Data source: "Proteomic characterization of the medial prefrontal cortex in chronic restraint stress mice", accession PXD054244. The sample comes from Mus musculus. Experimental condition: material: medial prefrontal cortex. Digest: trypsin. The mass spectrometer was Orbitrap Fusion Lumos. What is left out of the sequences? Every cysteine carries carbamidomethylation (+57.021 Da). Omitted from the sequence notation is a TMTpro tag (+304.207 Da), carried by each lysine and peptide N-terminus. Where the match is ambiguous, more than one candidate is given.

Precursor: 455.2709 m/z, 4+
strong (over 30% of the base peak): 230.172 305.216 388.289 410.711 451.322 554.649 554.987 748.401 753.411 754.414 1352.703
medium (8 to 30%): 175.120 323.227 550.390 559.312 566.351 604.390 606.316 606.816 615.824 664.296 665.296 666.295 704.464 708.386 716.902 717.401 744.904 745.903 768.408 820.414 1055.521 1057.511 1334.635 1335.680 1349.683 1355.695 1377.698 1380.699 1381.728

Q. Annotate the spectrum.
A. 451.322 is y1, 305.216 is intact tag, 410.711 is b4 2+, 820.414 is b4, 566.351 is y2, 559.312 is b2-NH3

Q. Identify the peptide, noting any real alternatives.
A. RDEDKDK (0.99)

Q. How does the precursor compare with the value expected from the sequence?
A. Calculated m/z: 455.2689; error: +4.4 ppm.

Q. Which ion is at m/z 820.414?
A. The signal at m/z 820.414 is annotated b4: the first 4 residues (RDED), charge 1+.

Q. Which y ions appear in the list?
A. y1 and y2.